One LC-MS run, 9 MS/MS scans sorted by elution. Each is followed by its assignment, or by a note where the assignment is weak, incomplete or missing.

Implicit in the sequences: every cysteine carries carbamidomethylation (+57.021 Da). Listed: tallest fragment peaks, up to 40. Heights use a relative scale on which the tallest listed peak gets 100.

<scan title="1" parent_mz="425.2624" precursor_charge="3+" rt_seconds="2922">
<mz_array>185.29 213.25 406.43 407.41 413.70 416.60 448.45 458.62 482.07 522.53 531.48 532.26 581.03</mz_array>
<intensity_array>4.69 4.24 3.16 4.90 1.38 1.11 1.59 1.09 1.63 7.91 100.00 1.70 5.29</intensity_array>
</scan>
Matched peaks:
y10++	531.48
y11++	581.03
b2	213.25
y10-H2O++	522.53
a2	185.29
Peptide matches:
#1 LVVKEGTVTLSK (90%)
Modifications: none
Theoretical neutral mass: 1272.7653 Da
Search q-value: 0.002

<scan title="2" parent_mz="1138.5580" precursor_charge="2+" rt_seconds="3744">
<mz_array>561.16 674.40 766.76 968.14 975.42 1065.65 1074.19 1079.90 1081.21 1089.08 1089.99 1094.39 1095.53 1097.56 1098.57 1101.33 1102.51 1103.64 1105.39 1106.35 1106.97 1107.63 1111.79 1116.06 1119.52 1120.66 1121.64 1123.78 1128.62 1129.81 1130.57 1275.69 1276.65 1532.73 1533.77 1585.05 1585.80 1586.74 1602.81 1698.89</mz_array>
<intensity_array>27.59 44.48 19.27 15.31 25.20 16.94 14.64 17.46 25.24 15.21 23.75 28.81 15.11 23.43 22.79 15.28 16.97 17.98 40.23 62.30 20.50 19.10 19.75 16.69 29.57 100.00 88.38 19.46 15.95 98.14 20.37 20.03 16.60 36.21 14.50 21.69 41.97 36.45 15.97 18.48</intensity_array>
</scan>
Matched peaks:
y5	561.16
y6	674.40
y9	975.42
y12	1275.69
y14	1532.73
y14++	766.76
y18++	968.14
b15	1602.81
b10-H2O	1097.56
b15-NH3	1585.80
b16-NH3	1698.89
b20++ or y20-H2O++	1065.65
parent-H2O++	1129.81
y12 M+1	1276.65
y14 M+1	1533.77
b15-NH3 M+1	1586.74
Peptide matches:
#1 QNVSSLDEKNSVSVDLPGEMK (90%)
Modifications: none
Theoretical neutral mass: 2275.1002 Da

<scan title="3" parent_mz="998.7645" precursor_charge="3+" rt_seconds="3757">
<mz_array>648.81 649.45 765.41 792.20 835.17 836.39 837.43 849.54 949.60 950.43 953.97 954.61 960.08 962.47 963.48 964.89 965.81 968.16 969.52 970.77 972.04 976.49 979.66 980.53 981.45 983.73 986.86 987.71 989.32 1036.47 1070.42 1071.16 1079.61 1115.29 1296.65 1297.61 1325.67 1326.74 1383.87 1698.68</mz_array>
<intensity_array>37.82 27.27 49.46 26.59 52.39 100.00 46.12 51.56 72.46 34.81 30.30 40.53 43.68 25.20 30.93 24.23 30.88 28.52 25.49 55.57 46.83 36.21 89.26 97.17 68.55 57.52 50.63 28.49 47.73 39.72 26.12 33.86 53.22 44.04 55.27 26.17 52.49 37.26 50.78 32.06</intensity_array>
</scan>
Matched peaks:
y6	765.41
y7	836.39
y9	1036.47
y11	1296.65
y11++	648.81
y15++	835.17
y25++	1383.87
b12	1325.67
b15++	792.20
b16++	849.54
b18++	979.66
b20++	1079.61
b21++	1115.29
b20-H2O++	1070.42
y7 M+1	837.43
y11 M+1	1297.61
b12 M+1	1326.74
Peptide matches:
#1 NLDNSSSLEHEVGAEDPYSIANCDNSR as its M+1 isotope (75%)
#2 N[Deamidated]LDNSSSLEHEVGAEDPYSIANCDNSR (5%)
#3 NLDN[Deamidated]SSSLEHEVGAEDPYSIANCDNSR (5%)
The extra dalton could be deamidation or an isotope peak.

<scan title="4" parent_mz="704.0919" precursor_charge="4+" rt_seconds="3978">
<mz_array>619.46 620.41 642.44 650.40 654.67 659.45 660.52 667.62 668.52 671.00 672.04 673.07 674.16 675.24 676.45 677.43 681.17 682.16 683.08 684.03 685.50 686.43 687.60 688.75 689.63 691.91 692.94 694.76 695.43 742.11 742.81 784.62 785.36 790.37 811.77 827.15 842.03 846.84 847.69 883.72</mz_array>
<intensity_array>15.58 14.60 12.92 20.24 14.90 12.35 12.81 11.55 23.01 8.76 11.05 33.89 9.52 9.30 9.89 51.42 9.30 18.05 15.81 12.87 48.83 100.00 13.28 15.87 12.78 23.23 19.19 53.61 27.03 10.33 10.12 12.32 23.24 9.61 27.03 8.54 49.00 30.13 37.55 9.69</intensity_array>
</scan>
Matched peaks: none made
Peptide matches: no peptide assigned

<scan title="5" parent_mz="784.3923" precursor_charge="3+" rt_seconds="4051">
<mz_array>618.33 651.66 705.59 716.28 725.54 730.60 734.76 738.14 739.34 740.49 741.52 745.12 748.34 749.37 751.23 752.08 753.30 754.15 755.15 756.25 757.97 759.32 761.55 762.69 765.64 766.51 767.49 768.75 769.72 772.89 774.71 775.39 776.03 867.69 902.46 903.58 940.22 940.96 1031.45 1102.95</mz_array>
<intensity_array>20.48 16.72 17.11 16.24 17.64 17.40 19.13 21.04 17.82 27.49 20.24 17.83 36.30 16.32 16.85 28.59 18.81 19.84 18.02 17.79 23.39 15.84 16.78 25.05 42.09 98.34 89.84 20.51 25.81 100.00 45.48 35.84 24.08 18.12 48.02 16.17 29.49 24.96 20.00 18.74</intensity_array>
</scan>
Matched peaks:
y5	618.33
y8	902.46
y9	1031.45
y13++	738.14
b13++	725.54
b14++	754.15
b16++	867.69
b20++	1102.95
y8 M+1	903.58
Peptide matches:
#1 NTSKAIN[Deamidated]FIQTTEGNLNEVEK (25%)
#2 N[Deamidated]TSKAINFIQTTEGNLNEVEK (25%)
#3 NTSKAINFIQ[Deamidated]TTEGNLNEVEK (15%)
The fragments leave the site open.

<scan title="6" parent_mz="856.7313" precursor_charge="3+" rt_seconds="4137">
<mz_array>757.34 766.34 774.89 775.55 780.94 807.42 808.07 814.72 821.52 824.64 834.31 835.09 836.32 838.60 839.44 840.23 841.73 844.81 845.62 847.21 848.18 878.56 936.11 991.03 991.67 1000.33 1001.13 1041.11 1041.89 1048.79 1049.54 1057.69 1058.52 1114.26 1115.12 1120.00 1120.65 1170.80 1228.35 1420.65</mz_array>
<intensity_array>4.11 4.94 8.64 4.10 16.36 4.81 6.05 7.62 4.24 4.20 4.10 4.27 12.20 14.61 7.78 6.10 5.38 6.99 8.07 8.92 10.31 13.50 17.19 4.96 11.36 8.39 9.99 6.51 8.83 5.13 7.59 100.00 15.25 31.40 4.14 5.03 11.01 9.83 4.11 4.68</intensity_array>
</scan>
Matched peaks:
y7	834.31
y13++	757.34
y14++	814.72
y16++	936.11
y17++	1000.33
y18++	1057.69
y19++	1114.26
y20++	1170.80
y20+++	780.94
y21++	1228.35
y17-H2O++	991.67
Peptide matches:
#1 LDLINENENIEHENGDN[Deamidated]CAILK (35%)
#2 LDLINENENIEHEN[Deamidated]GDNCAILK (35%)
#3 LDLINEN[Deamidated]ENIEHENGDNCAILK (5%)
The fragments leave the site open.

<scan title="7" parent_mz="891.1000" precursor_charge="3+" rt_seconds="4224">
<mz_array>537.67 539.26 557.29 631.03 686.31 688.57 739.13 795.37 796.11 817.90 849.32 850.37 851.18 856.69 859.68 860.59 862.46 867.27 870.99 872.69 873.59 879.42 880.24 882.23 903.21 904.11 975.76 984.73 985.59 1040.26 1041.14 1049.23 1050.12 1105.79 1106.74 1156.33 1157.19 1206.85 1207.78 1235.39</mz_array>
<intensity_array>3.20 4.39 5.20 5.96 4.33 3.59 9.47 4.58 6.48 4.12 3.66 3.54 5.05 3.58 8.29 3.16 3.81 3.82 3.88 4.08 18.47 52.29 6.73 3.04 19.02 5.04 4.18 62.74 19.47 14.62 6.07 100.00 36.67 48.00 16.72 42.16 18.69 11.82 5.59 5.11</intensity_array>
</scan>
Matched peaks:
y12++	631.03
y13++	688.57
y14++	739.13
y15++	795.37
y16++	859.68
y17++	903.21
y18++	984.73
y19++	1049.23
y20++	1105.79
y23++	1235.39
b8	867.27
y19-H2O++	1040.26
b6-H2O	557.29
b7-H2O	686.31
b8-H2O	849.32
y21++ or b22++	1156.33
y22++ or b23++	1206.85
Peptide matches:
#1 SN[Deamidated]GTTLEYSQITN[Deamidated]ADNATKAVETLK (70%)
#2 SN[Deamidated]GTTLEYSQITNADN[Deamidated]ATKAVETLK (15%)
The fragments leave the site open.

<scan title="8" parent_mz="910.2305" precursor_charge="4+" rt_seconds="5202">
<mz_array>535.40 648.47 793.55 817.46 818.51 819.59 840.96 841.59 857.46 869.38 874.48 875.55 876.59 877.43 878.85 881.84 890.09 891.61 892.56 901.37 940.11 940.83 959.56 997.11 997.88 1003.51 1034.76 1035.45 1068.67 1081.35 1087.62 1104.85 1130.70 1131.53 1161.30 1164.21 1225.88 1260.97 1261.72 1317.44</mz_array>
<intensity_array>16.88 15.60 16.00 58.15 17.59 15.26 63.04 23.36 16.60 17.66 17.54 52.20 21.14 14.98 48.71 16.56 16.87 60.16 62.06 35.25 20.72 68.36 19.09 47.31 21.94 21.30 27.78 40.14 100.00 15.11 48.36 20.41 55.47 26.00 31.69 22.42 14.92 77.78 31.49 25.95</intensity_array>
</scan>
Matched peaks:
y5	535.40
y6	648.47
y9	875.55
y10	1003.51
y27+++	874.48
b8	901.37
b24++	1225.88
b24+++	817.46
b25++	1260.97
b26+++	878.85
b28+++	940.83
b29+++	959.56
b32+++	1068.67
b33+++	1087.62
b34+++	1130.70
y9-H2O	857.46
y9 M+1	876.59
Peptide matches:
#1 IVKDIFGQDPNKGVN[Deamidated]PDEAVAIGAAIQGGILTGETK as its M+1 isotope (35%)
#2 IVKDIFGQDPN[Deamidated]KGVNPDEAVAIGAAIQGGILTGETK as its M+1 isotope (35%)
#3 IVKDIFGQDPN[Deamidated]KGVN[Deamidated]PDEAVAIGAAIQGGILTGETK (5%)
The extra dalton could be deamidation or an isotope peak.

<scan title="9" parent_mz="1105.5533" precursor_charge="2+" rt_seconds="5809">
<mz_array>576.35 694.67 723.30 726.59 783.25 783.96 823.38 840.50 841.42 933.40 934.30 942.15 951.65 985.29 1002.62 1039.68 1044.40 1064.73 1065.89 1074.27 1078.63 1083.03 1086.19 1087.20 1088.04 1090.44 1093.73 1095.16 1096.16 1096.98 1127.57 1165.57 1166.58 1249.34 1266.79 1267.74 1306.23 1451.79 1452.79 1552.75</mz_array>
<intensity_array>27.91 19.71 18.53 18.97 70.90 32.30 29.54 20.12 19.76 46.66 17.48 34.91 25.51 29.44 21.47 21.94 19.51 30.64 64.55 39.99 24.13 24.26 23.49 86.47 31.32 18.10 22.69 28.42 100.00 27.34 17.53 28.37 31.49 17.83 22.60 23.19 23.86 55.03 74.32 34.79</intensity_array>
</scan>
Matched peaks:
y5	576.35
y6	723.30
y8	951.65
y9	1064.73
y10	1165.57
y11	1266.79
y13	1451.79
y13++	726.59
y14++	783.25
y15++	840.50
b10	1044.40
y19-H2O++	1039.68
b11-H2O	1127.57
parent-H2O++	1096.16
Peptide matches:
#1 LTISDDLGQTTLEVFKEDGK as its M+1 isotope (35%)
#2 LTISDDLGQ[Deamidated]TTLEVFKEDGK (30%)
The extra dalton could be deamidation or an isotope peak.

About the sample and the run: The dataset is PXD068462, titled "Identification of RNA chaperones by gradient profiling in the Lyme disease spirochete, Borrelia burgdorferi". The sample was prepared from Borreliella burgdorferi. The digestion used trypsin. Fragmentation: CID; instrument: LTQ Orbitrap Velos. MS2 resolution: low (0.5 m/z tolerance).